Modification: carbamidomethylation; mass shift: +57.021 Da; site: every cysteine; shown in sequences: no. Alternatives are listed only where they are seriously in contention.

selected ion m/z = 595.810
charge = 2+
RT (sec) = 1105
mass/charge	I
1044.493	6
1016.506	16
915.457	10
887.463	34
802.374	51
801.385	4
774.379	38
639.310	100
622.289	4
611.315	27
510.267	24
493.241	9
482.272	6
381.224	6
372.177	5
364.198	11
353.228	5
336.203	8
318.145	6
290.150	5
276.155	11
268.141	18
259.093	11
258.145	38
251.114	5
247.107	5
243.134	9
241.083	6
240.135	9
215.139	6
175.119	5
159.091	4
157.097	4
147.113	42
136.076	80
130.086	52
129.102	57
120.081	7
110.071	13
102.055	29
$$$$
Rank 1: (pyro)-QRIEEYLEK (99%)
Modified residues: cyclisation to pyroglutamate on the N-terminus | Theoretical neutral mass: 1189.5979 Da | Explained intensity: 91% | Bond coverage: 7 of 8 | From protein: Uncharacterized protein (CSKR_200262, Q8MXC3) | Protein positions: 54-62 | Protein's organism: Clonorchis sinensis | Precursor neutral mass: 1189.605 Da | Residues whose order the peaks leave open: Q1-R2
Interpreted peaks:
b_5	639.31
imm(Y)	136.08
y_1-H2O	129.10
y_1-NH3	130.09
b_6	802.37
y_1	147.11
a_6	774.38
y_2-H2O	258.15
a_7	887.46
imm(E)	102.06
a_5	611.32
b_4	510.27
b_2	268.14
a_8	1016.51
y_2	276.16
internal EE	259.09
b_3-NH3	364.20
b_7	915.46
internal IE	243.13
b_4-NH3	493.24
a_4	482.27
b_3	381.22
internal IE-CO	215.14
internal EE-H2O	241.08
b_8	1044.49
b_2-NH3	251.11
internal IEE	372.18
a_3	353.23
b_5-NH3	622.29

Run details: Species listed for the study: Rattus norvegicus and Clonorchis sinensis. Sample details: time: adult stage. Enzymatic digestion was performed using trypsin. Source instrument: LTQ Orbitrap Elite.